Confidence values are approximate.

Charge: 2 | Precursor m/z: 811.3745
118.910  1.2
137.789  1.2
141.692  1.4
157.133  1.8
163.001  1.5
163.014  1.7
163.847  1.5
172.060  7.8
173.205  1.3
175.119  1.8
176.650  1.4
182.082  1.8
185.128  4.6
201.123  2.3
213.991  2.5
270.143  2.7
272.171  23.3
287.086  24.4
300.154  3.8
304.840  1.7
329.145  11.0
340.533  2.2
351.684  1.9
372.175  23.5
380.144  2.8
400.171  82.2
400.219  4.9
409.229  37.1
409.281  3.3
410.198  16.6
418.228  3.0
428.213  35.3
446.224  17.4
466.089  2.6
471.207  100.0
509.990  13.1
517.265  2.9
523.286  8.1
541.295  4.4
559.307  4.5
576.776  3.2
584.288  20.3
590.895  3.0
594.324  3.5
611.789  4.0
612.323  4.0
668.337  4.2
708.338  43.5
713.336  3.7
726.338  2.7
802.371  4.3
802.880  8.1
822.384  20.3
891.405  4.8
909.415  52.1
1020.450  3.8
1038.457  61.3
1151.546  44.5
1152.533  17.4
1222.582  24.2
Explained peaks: 175.119 y1 +R, 272.171 y2 +P, 409.229 y3 +H, 708.338 y6 +PSD, 822.384 y7 +N, 909.415 y8 +S, 1038.457 y9 +E, 1151.546 y10 +L, 1222.582 y11 +A, 611.789 y11++, 668.337 y12++ +L, 172.060 b1 +[+42.0106]-E, 287.086 b2 +D, 400.171 b3 +L, 471.207 b4 +A, 584.288 b5 +L, 713.336 b6 +E, 891.405 y8-H2O, 1020.450 y9-H2O, 372.175 a3, 802.371 precursor-H2O++, 157.133 internal LA-CO, 185.128 internal LA, 300.154 internal DLA, 802.880 precursor-H2O++ 13C
Candidate: [+42.0106]-EDLALESNPSDHPR
ID confidence: 0.99
Elemental formula: C67H104N20O27
Cleavages seen: 11 of 13
Protein match: Cyclin-Y-like protein 1 (CCNYL1, Q8N7R7)
Species: Homo sapiens
Order taken from the database: P9-D11

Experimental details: Source species: Homo sapiens. Spectra were acquired by HCD fragmentation.